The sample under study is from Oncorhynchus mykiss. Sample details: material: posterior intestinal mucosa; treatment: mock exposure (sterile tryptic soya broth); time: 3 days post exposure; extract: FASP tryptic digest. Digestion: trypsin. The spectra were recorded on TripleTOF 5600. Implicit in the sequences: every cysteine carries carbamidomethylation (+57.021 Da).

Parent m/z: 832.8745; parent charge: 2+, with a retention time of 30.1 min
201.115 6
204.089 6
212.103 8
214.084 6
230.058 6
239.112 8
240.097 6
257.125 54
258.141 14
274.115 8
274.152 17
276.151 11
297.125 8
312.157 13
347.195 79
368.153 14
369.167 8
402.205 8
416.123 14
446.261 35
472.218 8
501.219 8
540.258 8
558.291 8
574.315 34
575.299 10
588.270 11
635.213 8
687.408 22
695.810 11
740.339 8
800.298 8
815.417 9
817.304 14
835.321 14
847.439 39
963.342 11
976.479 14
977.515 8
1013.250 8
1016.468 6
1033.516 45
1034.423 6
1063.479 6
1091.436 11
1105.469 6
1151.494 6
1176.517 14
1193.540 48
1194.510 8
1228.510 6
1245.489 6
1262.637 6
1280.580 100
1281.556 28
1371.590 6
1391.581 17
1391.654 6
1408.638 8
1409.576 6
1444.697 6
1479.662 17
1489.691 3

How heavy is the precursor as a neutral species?
(m/z − 1.00728) × 2 = 1663.734 Da.

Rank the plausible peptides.
ANAQSCGECIQVAEK 99%

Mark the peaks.
mz,ion
1280.580,y_11
347.195,y_3
257.125,b_3
1193.540,y_10
1033.516,y_9
847.439,y_7
446.261,y_4
574.315,y_5
687.408,y_6
1391.581,y_12-17
1479.662,y_13
368.153,b_4-17
258.141,y_2-18
976.479,y_8
1176.517,y_10-17
276.151,y_2
588.270,y_10-18^2
695.810,y_12-18^2
1091.436,b_10
239.112,b_3-18
472.218,b_5
740.339,y_13^2
800.298,b_8-18
1408.638,y_12
240.097,b_3-17
1016.468,y_9-17
1371.590,b_13-18